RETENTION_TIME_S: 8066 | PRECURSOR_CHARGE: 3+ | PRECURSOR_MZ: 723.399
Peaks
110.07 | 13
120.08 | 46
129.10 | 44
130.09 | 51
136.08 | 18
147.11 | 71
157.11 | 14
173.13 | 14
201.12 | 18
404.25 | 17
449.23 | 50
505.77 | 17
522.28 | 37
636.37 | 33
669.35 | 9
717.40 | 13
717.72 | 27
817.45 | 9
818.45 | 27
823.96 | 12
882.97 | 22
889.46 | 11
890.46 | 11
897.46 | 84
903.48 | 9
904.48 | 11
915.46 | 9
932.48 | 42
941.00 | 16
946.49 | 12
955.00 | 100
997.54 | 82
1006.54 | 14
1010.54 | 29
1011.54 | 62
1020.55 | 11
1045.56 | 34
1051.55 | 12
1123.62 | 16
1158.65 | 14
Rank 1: RHLDFLDILLGARDESGIK
Match confidence: 99%
Close rivals: none
Elemental formula: C96H158N28O29
Matched intensity: 86%
Cleavages seen: 11 of 18
Source protein: Cytochrome P450 4B1 (Cyp4b1, Q64462)
Measured neutral mass: 2167.175 Da
Peak labels:
m/z 955.00: b17++
m/z 897.46: b7
m/z 997.54: y18-H2O++
m/z 147.11: y1
m/z 1011.54: b18++
m/z 130.09: y1-NH3
m/z 449.23: b7++
m/z 120.08: imm(F)
m/z 129.10: y1-H2O
m/z 932.48: y9
m/z 522.28: b4
m/z 1045.56: y10
m/z 636.37: y12++
m/z 1010.54: b8
m/z 818.45: b14++
m/z 717.72: prec-NH3+++
m/z 882.97: b15++
m/z 404.25: y4
m/z 505.77: b8++
m/z 1123.62: b9
m/z 1006.54: y18++
m/z 1158.65: y11
m/z 110.07: imm(H)
m/z 717.40: prec-H2O+++
m/z 946.49: b17-NH3++
m/z 823.96: y15++
m/z 669.35: b5
m/z 915.46: y9-NH3

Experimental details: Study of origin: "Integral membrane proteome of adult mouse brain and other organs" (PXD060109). The sample was sourced from Mus musculus. The sample: genotype: wild type; material: kidney; extract: integral membrane fraction (carbonate-extracted); time: adult. The digestion used trypsin.